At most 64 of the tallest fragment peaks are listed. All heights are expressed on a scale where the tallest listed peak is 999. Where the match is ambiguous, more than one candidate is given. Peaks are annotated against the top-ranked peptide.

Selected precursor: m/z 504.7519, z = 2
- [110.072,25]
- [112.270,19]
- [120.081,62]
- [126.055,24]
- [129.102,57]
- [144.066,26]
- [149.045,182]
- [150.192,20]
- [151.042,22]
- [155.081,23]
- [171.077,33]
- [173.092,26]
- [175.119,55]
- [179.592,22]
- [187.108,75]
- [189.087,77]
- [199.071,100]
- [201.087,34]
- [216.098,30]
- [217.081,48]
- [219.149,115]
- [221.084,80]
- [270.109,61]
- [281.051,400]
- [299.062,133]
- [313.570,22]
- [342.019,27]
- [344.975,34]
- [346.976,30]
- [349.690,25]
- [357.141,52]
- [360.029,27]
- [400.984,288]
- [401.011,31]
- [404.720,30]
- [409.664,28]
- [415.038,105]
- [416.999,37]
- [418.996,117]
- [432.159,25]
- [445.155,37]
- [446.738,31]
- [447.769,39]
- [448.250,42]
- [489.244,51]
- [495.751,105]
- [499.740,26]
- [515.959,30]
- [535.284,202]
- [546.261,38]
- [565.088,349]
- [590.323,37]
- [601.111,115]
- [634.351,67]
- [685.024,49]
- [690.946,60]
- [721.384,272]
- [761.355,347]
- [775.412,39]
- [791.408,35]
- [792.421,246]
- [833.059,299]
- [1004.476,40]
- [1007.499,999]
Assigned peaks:
| m/z | ion |
|---|---|
| 175.119 | y1+ |
| 448.250 | y4+ |
| 535.284 | y5+ |
| 634.351 | y6+ |
| 721.384 | y7+ |
| 792.421 | y8+ |
| 217.081 | b2+ |
| 199.071 | b2-H2O+ |
| 270.109 | b3-H2O+ |
| 357.141 | b4-H2O+ |
| 189.087 | a2+ |
| 495.751 | p-H2O++ |
Top candidate: DTASVSTATR, 99%
Elemental formula: C39H69N13O18
Error: +0.9 ppm
Matched intensity: 22%
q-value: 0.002
Protein: Kin of IRRE-like protein 1 (KIRREL1, Q96J84)
Location: 557-566
Precursor neutral mass: 1007.489 Da

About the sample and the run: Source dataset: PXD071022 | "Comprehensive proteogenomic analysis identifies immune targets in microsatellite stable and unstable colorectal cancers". Organism: Homo sapiens. The sample: material: primary tumor tissue (colon); clinical group: colorectal adenocarcinoma; extract: HLA class I peptides (W6/32 immunoprecipitation). Measurement was carried out with no protease digestion. The instrument in this experiment was Orbitrap Ascend.